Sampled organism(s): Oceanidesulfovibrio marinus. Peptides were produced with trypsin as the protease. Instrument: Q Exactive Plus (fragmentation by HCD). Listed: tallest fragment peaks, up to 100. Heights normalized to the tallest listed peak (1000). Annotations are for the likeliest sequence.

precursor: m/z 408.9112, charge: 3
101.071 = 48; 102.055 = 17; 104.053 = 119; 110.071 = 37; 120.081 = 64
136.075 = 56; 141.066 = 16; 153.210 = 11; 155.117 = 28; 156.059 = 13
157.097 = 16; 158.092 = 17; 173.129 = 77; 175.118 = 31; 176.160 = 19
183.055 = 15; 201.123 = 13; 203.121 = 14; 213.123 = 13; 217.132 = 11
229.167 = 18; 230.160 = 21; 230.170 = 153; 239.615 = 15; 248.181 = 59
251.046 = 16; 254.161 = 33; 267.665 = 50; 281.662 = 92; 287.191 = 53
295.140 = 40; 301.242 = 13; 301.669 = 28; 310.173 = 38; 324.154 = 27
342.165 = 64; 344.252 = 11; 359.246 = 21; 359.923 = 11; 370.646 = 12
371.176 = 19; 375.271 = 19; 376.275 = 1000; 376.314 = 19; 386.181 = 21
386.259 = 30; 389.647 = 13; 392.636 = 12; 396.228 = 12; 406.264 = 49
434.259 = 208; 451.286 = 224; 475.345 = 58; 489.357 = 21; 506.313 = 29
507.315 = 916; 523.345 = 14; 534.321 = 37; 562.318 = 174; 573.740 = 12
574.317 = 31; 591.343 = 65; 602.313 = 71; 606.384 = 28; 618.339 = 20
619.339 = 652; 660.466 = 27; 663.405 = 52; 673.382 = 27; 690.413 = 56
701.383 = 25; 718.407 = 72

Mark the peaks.
y1 376.275 | y2 507.315 | y2 2+ 254.161 | y3 606.384 | y4 663.405 | b1 287.191 | b2 434.259 | b3 562.318 | b4 619.339 | b5 718.407 | y1-NH3 359.246 | b4-NH3 602.313 | b5-NH3 701.383 | a2 406.264 | a3 534.321 | a4 591.343 | a5 690.413 | internal GV 157.097 | Q immonium 101.071 | M immonium 104.053 | F immonium 120.081 | cleaved tag 230.170

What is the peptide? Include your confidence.
(+229.16)-GFQGVMK(+229.16), probability 99%

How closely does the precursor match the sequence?
Compared with the calculated m/z (408.9107), the error amounts to +1.3 ppm.

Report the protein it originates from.
Large ribosomal subunit protein uL3 (rplC, A0A6P1ZDV1), residues 118 to 124.

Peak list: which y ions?
y1, y2, y3 and y4.

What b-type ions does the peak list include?
b1, b2, b3, b4 and b5.